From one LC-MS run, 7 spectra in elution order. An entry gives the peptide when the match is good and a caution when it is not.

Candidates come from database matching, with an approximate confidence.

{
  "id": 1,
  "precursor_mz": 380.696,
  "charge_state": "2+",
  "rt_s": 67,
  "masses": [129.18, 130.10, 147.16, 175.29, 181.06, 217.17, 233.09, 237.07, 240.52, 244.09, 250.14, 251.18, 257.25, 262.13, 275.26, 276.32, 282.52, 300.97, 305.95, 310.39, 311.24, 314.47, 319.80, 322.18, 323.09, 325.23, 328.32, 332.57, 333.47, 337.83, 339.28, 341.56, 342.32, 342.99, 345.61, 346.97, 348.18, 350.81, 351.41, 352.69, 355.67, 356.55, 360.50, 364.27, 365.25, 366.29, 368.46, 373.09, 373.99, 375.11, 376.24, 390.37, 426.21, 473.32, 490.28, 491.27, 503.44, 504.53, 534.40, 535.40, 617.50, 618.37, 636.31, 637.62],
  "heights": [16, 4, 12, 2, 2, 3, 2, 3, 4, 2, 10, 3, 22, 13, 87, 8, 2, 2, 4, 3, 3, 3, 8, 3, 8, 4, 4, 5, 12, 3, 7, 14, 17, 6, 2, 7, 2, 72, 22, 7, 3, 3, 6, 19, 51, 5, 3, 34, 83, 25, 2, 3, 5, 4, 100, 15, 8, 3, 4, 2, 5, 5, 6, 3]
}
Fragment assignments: no assignments
ID: not identified

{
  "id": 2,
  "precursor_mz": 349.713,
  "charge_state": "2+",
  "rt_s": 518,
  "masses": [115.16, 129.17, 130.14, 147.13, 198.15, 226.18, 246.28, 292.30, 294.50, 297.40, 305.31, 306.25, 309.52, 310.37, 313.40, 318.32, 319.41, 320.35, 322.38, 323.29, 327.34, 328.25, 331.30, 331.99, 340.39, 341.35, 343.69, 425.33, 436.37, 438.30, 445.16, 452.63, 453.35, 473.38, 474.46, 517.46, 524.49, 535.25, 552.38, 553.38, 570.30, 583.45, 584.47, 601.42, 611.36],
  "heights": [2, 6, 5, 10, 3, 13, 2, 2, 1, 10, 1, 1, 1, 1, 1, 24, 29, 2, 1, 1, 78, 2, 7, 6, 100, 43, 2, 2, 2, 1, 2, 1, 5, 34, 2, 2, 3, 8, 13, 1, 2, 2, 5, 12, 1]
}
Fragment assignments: no assignments
ID: no reliable match

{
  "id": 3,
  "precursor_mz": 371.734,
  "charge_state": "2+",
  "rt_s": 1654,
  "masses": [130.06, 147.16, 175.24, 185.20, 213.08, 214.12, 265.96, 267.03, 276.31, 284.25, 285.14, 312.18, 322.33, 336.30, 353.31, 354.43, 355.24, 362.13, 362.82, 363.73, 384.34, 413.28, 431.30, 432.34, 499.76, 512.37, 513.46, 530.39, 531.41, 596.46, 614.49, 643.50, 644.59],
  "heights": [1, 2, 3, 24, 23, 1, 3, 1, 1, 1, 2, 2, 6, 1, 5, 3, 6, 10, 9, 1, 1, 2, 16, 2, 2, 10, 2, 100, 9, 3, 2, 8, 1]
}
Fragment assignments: no assignments
ID: unknown

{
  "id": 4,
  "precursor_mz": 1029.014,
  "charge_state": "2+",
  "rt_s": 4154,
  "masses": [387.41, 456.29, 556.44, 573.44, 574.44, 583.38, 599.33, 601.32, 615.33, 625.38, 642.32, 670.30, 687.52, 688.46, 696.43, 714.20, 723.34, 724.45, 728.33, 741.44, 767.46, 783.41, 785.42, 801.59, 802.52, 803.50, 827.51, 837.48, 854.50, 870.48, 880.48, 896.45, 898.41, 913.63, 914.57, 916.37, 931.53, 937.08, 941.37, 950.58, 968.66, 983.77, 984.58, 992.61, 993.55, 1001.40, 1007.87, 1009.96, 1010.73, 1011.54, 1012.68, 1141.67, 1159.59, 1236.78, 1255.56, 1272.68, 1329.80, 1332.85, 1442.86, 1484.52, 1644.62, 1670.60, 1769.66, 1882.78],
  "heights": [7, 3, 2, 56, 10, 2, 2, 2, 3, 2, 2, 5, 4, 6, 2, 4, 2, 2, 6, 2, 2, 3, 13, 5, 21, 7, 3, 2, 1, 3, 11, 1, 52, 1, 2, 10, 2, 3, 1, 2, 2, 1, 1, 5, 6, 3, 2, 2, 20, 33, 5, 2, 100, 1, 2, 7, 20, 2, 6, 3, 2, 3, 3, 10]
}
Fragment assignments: no assignments
ID: no reliable match

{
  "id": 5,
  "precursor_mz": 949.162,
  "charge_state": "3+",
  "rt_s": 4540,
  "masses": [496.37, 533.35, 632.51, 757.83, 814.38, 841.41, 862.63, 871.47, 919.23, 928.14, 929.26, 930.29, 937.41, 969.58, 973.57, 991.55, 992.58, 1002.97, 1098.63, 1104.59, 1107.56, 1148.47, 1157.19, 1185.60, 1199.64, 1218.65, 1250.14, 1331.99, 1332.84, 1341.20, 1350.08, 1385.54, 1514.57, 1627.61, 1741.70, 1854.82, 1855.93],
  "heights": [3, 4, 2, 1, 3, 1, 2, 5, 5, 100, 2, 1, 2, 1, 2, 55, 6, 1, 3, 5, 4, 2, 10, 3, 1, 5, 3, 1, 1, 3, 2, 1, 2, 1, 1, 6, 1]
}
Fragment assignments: 533.35 (y5) | 991.55 (y9) | 496.37 (y9++) | 1104.59 (y10) | 1218.65 (y11) | 1098.63 (b10) | 1199.64 (b11) | 814.38 (b15++) | 871.47 (b16++) | 1854.82 (b17) | 928.14 (b17++) | 1107.56 (b20++) | 1157.19 (b21++) | 1185.60 (b22++) | 1250.14 (b23++) | 919.23 (b17-H2O++) | 1341.20 (b25-H2O++) | 992.58 (y9 M+1) | 1855.93 (b17 M+1)
ID: ILGTVDELQETGEELNIPYVVGETVK - fairly confident
Molecular formula: C126H205N29O45
Explained intensity: 89%
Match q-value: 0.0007

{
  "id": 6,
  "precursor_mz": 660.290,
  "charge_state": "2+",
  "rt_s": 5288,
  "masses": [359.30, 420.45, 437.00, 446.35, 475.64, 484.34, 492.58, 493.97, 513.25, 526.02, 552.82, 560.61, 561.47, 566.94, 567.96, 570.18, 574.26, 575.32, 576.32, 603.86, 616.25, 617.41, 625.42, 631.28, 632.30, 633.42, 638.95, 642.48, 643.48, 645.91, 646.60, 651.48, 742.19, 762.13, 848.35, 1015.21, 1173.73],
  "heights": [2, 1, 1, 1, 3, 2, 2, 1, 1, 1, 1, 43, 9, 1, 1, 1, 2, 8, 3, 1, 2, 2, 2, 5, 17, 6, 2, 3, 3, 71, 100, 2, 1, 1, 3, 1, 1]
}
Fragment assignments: no assignments
ID: none found

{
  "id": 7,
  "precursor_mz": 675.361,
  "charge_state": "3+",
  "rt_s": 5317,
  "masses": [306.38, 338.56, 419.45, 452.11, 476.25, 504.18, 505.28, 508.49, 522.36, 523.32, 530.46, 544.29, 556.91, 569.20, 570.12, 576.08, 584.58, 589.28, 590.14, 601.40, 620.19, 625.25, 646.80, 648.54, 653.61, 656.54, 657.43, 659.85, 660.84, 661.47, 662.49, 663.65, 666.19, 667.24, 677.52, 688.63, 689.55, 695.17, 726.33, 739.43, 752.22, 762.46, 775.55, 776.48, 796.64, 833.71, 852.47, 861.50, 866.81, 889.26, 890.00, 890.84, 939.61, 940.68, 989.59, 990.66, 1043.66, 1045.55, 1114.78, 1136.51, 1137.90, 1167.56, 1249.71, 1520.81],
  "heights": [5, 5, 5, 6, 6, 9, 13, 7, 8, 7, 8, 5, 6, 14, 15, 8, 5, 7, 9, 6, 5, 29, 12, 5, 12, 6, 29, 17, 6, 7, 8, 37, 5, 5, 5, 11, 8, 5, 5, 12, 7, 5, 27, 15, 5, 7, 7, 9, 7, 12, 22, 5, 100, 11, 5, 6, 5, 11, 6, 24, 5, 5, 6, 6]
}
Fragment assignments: 688.63 (y6) | 775.55 (y7) | 646.80 (y12++) | 861.50 (b8) | 989.59 (b10) | 1136.51 (b11) | 569.20 (b11++) | 1249.71 (b12) | 625.25 (b12++) | 890.00 (b17++) | 939.61 (b18++) | 659.85 (b13-H2O++) | 1520.81 (b15-NH3) | 776.48 (y7 M+1)
ID: VGISDFIEAGFISSNQLVK - fairly confident
Molecular formula: C92H146N22O29
Explained intensity: 42%
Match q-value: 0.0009

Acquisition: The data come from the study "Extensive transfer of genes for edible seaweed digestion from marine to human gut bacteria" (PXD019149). Taxonomy: Bacteroides thetaiotaomicron. The sample: strain: 3731. Digestion was done with trypsin. Spectra from LTQ Orbitrap Classic, fragmentation method CID. Low-resolution MS/MS; allow 0.5 m/z on fragment masses.